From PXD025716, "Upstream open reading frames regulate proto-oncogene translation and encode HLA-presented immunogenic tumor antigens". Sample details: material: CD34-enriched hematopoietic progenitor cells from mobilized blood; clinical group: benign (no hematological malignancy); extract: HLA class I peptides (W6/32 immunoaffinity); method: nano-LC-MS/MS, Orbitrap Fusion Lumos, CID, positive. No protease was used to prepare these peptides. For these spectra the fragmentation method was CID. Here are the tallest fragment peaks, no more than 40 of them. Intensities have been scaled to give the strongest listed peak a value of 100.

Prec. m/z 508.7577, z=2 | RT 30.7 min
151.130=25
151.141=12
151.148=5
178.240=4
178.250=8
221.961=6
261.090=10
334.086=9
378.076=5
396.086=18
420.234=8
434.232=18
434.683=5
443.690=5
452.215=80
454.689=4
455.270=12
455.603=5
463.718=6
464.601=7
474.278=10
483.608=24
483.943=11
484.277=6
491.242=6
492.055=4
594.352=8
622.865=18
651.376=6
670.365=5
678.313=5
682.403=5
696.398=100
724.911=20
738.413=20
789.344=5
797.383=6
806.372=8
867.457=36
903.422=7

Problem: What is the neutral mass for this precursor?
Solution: (m/z − 1.00728) × 2 = 1015.501 Da.

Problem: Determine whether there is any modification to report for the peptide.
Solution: No, there is none to report.

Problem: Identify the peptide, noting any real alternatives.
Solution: LPQKGDVEM (0.99)

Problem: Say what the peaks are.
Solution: 261.090 (y2-H2O), 434.232 (b8^2), 452.215 (y8^2), 678.313 (y6), 738.413 (b7), 789.344 (y7-NH3), 806.372 (y7), 867.457 (b8), 903.422 (y8)

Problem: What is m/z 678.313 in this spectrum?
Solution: Identity of m/z 678.313: y6 - the last 6 residues (KGDVEM), charge 1+.

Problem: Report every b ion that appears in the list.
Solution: b7 and b8.

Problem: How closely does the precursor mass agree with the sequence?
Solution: The m/z should be 508.7577 in theory, so the error is 0.0 ppm.

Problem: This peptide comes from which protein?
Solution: DNA (cytosine-5)-methyltransferase 1 (DNMT1, P26358), residues 1211 to 1219.